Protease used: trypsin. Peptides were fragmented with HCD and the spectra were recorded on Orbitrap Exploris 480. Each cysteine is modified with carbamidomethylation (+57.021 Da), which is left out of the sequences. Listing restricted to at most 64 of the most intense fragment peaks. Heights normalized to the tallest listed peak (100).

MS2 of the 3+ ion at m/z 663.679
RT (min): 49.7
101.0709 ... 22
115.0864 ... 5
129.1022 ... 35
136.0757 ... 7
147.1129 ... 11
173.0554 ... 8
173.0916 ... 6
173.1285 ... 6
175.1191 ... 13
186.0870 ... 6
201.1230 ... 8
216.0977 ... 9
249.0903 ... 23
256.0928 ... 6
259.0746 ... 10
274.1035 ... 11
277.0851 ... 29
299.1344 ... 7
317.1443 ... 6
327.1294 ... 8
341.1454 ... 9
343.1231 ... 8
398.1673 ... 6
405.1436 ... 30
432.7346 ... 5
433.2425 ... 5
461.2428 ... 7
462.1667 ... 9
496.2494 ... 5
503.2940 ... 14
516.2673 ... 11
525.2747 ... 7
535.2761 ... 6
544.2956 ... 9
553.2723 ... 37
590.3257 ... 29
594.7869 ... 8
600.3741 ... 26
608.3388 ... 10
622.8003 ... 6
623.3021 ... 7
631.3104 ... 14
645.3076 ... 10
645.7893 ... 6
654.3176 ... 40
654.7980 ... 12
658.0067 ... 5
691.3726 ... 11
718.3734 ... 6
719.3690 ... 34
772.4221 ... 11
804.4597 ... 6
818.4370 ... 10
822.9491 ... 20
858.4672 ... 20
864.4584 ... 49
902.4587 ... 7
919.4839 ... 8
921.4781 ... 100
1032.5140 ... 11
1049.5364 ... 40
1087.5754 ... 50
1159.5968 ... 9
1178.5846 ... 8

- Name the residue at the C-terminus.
  That is arginine (R).

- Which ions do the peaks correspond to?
  175.1191 [y1 +R], 503.2940 [y5], 590.3257 [y6 +S], 719.3690 [y7 +E], 818.4370 [y8 +V], 919.4839 [y9 +T], 1087.5754 [y11 +PA], 544.2956 [y11^2], 608.3388 [y12^2 +K], 772.4221 [y15^2 +NTL], 822.9491 [y16^2 +T], 858.4672 [y17^2 +A], 173.0554 [b2 +GD], 274.1035 [b3 +T], 902.4587 [b9], 256.0928 [b3-H2O], 327.1294 [b4-H2O], 658.0067 [precursor-NH3^3], 216.0977 [internal-SGA], 299.1344 [internal-TNT-H2O], 317.1443 [internal-TNT]

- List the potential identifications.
  1) GDTATNTLKPATVESGATVR | very strong
Probable second peptide in the scan: M[Oxidation]EQGPLTGSYAR (2+, m/z 663.31): 277.0851 [b2], 405.1436 [b3], 462.1667 [b4], 496.2494 [y4], 553.2723 [y5], 654.3176 [y6], 864.4584 [y8], 921.4781 [y9], 1049.5364 [y10], 1178.5846 [y11]